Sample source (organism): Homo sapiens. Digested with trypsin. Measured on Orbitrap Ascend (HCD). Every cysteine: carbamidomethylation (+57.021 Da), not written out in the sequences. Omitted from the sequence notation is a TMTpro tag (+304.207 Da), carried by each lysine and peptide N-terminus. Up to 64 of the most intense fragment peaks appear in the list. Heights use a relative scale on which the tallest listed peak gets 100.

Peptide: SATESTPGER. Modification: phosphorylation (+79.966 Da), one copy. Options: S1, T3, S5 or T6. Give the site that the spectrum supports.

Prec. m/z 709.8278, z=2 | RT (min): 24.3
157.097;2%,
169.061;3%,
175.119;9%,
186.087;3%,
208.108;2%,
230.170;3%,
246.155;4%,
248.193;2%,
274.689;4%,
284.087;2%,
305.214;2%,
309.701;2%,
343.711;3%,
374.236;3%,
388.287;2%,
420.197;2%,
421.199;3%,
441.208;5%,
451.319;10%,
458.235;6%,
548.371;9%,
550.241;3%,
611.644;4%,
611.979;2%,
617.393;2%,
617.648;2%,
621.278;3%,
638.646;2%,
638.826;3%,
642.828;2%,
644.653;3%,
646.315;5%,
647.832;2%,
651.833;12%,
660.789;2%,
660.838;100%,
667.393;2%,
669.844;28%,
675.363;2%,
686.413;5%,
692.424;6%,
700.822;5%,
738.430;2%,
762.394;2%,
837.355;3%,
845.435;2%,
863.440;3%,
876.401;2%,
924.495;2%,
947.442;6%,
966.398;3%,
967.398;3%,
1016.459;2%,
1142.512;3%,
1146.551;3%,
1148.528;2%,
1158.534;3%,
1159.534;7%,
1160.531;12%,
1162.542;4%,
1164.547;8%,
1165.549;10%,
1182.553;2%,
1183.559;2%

For y8 at 876.401 and y9 at 947.442, S1 gives a match and placement on T3 gives none. Putting the modification on S1 matches y6 at 646.315, y8 at 876.401 and y9 at 947.442; putting it on S5 does not. Supporting ion data: y6 at 646.315, y8 at 876.401 and y9 at 947.442. Fit: S1, not T6. The modification is on S1: S(ph)ATESTPGER.

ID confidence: 99%
Explained peaks:
- y1, 175.119
- whole tag, 305.214
- y4-NH3, 441.208
- y4, 458.235
- y6, 646.315
- precursor-H3PO4^2, 660.838
- b4-H3PO4, 675.363
- precursor-H2O^2, 700.822
- b5-H3PO4, 762.394
- b6-H3PO4, 863.440
- y8, 876.401
- y9, 947.442
- b9-H3PO4, 1146.551